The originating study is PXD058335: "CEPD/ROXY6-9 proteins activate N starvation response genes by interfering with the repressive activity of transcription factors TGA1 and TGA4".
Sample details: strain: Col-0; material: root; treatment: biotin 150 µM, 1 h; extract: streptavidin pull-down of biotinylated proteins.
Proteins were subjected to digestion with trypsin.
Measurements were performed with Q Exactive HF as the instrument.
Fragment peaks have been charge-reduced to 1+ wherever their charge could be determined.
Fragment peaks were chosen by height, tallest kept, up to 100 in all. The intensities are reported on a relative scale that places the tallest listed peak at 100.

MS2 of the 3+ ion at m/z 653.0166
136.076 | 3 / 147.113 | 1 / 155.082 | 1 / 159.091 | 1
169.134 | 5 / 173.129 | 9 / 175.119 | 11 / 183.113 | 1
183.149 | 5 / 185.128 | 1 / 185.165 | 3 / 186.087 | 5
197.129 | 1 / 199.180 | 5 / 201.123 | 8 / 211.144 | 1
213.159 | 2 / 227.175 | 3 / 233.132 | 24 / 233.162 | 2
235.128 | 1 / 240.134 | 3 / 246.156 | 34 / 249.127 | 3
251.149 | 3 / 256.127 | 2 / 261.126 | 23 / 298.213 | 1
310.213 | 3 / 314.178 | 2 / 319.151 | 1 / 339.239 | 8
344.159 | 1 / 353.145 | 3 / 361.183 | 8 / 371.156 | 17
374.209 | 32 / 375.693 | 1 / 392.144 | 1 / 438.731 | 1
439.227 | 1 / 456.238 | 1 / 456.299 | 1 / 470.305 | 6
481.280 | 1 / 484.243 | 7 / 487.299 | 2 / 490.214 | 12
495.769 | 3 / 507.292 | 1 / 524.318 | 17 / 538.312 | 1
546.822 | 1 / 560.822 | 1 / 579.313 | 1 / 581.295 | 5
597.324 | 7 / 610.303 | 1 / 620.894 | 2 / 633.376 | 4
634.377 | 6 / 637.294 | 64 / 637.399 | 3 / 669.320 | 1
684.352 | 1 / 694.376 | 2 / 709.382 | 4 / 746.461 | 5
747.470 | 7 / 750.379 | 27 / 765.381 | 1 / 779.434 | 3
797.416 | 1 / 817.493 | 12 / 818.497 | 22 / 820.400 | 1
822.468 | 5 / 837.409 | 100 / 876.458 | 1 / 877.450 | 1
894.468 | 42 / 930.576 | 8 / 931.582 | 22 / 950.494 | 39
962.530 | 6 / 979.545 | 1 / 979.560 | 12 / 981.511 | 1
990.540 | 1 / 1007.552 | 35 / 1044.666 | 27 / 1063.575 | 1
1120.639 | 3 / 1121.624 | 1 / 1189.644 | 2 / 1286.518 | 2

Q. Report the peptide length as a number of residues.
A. It contains 18 residues.

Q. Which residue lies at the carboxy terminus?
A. It is arginine (R).

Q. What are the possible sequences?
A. GQKPLPGTDIISLFEDAR (0.99)

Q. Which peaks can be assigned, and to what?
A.
ion	m/z
int(PG)	155.082
int(IS-CO)	173.129
y1+	175.119
int(IS-H2O)	183.113
int(PL-CO)	183.149
b2+	186.087
int(II-CO)	199.180
int(IS)	201.123
int(PL)	211.144
int(II)	227.175
y2+	246.156
int(PGT)	256.127
b3+	314.178
y5++	319.151
int(KPL)	339.239
y3-NH3+	344.159
y3+	361.183
int(PGTD)	371.156
y6++	375.693
int(FED)	392.144
b9-H2O++	438.731
b9-NH3++	439.227
int(PGTDI)	484.243
b10-NH3++	495.769
b5-NH3+	507.292
b5+	524.318
b11++	560.822
y10-NH3++	581.295
int(PGTDII)	597.324
y5+	637.294
y6+	750.379
b8+	779.434
y7+	837.409
b9-H2O+	876.458
b9-NH3+	877.450
b9+	894.468
y8+	950.494
a10+	979.560
b10+	1007.552
y9+	1063.575
b11+	1120.639

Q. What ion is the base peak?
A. m/z 837.409 is due to y7+, that is, the last 7 residues (SLFEDAR), charge 1+.